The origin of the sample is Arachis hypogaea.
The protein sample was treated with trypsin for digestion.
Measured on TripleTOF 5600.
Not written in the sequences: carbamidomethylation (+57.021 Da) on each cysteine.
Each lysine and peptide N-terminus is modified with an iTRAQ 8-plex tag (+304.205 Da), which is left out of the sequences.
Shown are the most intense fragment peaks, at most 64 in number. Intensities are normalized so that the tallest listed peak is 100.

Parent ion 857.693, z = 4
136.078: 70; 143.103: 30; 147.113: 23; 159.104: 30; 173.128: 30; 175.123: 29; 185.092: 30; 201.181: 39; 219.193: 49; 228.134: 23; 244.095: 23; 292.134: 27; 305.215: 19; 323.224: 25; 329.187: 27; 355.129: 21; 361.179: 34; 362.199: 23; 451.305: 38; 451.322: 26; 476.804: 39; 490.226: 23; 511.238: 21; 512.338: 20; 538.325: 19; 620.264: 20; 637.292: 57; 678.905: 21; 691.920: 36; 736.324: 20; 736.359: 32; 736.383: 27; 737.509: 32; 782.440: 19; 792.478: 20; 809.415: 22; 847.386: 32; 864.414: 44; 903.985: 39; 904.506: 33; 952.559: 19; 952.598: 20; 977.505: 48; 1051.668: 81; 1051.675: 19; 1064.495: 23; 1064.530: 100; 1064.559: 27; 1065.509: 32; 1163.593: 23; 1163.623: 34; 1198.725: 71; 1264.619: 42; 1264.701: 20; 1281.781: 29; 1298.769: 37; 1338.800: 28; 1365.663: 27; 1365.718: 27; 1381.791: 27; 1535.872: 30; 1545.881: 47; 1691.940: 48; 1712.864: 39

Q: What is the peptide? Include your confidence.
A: KSQVFTTYQDQQTTVSIQVFEGER
How sure: very high, 99%
Competing matches: none found

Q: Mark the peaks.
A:
136.08 → immonium Y
228.13 → internal-QV
361.18 → y3
476.80 → b3 2+
490.23 → y4
620.26 → y5-NH3
637.29 → y5
691.92 → b7-H2O 2+
736.36 → y6
737.51 → b1
782.44 → b8 2+
847.39 → y7-NH3
864.41 → y7
903.99 → b10 2+
952.60 → b3
977.51 → y8
1051.68 → b4
1064.53 → y9
1163.59 → y10
1198.73 → b5
1281.78 → b6-H2O
1365.72 → y12
1545.88 → b8-H2O
1691.94 → b9

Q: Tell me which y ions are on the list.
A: y3, y4, y5, y6, y7, y8, y9, y10 and y12.

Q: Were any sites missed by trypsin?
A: Cleavage was missed after K1, for a total of 1.